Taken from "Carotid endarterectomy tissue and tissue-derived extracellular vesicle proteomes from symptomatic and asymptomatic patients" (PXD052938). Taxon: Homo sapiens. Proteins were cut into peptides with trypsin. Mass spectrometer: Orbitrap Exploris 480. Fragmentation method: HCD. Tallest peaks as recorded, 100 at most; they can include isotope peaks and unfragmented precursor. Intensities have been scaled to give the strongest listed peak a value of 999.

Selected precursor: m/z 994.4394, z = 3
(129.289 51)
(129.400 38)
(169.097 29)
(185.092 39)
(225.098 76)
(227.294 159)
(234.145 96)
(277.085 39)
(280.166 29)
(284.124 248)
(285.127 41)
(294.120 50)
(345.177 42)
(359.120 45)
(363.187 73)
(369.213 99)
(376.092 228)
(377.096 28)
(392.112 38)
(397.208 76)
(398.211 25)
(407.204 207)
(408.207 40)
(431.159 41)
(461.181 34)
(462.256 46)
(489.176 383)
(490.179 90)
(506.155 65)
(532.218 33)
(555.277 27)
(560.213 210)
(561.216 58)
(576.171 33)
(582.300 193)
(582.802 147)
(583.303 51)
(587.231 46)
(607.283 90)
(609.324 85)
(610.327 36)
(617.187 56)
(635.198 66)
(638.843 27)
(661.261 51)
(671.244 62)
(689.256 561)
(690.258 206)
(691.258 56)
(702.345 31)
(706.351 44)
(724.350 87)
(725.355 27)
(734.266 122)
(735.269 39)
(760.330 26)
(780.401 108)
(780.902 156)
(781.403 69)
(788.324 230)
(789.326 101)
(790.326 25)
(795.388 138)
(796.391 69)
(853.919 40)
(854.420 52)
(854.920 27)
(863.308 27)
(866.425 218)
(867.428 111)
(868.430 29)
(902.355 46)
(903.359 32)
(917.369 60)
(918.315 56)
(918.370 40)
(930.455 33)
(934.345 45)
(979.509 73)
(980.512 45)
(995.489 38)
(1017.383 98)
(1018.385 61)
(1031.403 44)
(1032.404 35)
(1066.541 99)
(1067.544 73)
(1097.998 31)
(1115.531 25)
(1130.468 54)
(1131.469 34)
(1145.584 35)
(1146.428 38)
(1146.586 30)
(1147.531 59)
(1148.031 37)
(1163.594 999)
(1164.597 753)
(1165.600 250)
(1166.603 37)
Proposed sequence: SHC[+47.9847]IAEVENDEM[+15.9949]PADLPSLAADFVESK
Confidence: high, 90%
Mods: trioxidation on C3 and oxidation on M12 | Elemental formula: C124H193N31O50S2 | Calculated mass: 2980.2954 Da | Precursor error: +0.3 ppm | Intensity explained: 81% | Bond coverage: 22 of 26 | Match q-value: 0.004 | Protein: Albumin (ALB, P02768)
Ions assigned: 234.145 (y2), 363.187 (y3), 462.256 (y4), 609.324 (y5), 724.350 (y6), 795.388 (y7), 866.425 (y8), 979.509 (y9), 1066.541 (y10), 1163.594 (y11), 582.300 (y11²⁺), 638.843 (y12²⁺), 780.401 (y15²⁺), 853.919 (y16²⁺), 225.098 (b2), 376.092 (b3), 489.176 (b4), 560.213 (b5), 689.256 (b6), 788.324 (b7), 917.369 (b8), 1031.403 (b9), 1146.428 (b10), 345.177 (y3-H2O), 1145.584 (y11-H2O), 671.244 (b6-H2O), 461.181 (a4), 532.218 (a5), 661.261 (a6), 760.330 (a7), 169.097 (int(PA)), 185.092 (int(PS)), 277.085 (int(EM[+15.9949])), 284.124 (int(PAD)), 359.120 (int(END)), 369.213 (int(PSLA)), 392.112 (int(DEM[+15.9949])), 397.208 (int(PADL)), 431.159 (int(M[+15.9949]PAD)), 506.155 (int(NDEM[+15.9949])), 555.277 (int(PSLAAD)), 285.127 (int(PAD)+i), 377.096 (b3+i), 398.211 (int(PADL)+i), 490.179 (b4+i), 561.216 (b5+i), 582.802 (y11²⁺+i), 583.303 (y11²⁺+2i), 610.327 (y5+i), 690.258 (b6+i), 691.258 (b6+2i), 725.355 (y6+i), 780.902 (y15²⁺+i), 781.403 (y15²⁺+2i), 789.326 (b7+i), 790.326 (b7+2i), 796.391 (y7+i), 854.420 (y16²⁺+i), 854.920 (y16²⁺+2i), 867.428 (y8+i), 868.430 (y8+2i), 918.370 (b8+i), 980.512 (y9+i), 1032.404 (b9+i), 1067.544 (y10+i), 1146.586 (y11-H2O+i), 1164.597 (y11+i), 1165.600 (y11+2i), 1166.603 (y11+3i)